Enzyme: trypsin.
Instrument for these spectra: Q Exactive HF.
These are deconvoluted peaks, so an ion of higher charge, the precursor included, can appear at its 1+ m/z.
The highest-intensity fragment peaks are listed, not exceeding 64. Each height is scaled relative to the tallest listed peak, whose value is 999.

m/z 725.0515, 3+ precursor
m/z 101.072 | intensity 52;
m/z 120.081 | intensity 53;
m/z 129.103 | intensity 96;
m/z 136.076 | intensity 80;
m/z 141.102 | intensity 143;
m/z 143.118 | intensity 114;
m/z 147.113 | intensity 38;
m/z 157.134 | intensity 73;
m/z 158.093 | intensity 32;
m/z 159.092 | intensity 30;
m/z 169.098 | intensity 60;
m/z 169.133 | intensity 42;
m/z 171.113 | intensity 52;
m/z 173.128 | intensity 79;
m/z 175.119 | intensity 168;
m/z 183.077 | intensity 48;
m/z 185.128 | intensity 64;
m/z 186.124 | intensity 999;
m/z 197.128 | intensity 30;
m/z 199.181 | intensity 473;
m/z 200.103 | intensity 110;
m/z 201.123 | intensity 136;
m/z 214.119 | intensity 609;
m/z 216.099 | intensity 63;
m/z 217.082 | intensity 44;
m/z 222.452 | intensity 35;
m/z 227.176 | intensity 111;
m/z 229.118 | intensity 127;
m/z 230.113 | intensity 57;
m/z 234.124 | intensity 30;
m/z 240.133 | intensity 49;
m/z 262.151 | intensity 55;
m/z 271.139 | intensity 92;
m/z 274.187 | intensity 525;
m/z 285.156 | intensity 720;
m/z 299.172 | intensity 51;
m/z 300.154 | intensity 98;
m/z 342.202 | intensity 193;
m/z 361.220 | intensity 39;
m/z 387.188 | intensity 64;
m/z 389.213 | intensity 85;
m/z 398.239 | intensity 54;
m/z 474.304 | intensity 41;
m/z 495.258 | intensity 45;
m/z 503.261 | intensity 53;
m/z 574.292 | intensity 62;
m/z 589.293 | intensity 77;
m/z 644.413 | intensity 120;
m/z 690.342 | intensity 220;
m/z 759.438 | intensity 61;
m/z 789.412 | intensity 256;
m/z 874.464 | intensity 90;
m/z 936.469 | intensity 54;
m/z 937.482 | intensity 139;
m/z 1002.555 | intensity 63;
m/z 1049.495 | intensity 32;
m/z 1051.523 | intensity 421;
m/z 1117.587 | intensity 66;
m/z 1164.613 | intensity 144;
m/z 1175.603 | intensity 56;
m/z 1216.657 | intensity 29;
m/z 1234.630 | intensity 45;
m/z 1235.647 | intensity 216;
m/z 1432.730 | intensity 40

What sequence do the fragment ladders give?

The precursor appears at m/z 725.0515 with charge 3+; its neutral mass is 2172.133 Da.

Here is the y series, read from the C-terminus and starting from water plus a proton (19.018):
y1 175.119: +156.101 = R
y2 262.151: +87.032 = S
y3 361.220: +99.069 = V
y4 474.304: +113.084 = L/I
y6 644.413: +170.109 = perhaps A + V, or G + L/I (order unknown)
y7 759.438: +115.025 = D
y8 874.464: +115.026 = D
y9 1002.555: +128.091 = K
y10 1117.587: +115.032 = D
y11 1216.657: +99.070 = V
y13 1432.730: +216.073 = perhaps D + T, or E + S (order unknown)
Delta (MH+ - last y): 740.41 = an unassigned stretch

b ladder, read from the N-terminal end, beginning with a proton (1.007):
b2 227.176: +226.169 = a gap consistent with L/I + L/I
b3 342.202: +115.026 = D

From b 342.202, y 1432.730 and the neutral mass: 399.22 = an unassigned stretch

Combined: {226.169}D{399.22}{216.073}VDKDD{170.109}LVSR. These steps give only the mass of each gap. I and L are not distinguished.

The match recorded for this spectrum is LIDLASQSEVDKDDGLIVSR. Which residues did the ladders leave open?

- LI: calculated 226.168, observed 226.169
- LASQ: calculated 399.212, observed 399.22
- SE: calculated 216.075, observed 216.073
- GL: calculated 170.106, observed 170.109
Calculated mass 2172.127 Da; observed 2172.133 Da.

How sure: 0.99
Fragment matches: 199.181 = a2, 342.202 = b3, 175.119 = y1, 644.413 = y6, 227.176 = b2, 874.464 = y8, 1117.587 = y10, 1002.555 = y9, 759.438 = y7, 262.151 = y2, 101.072 = imm Q, 474.304 = y4, 1432.730 = y13, 361.220 = y3, 158.093 = y1-NH3, 1216.657 = y11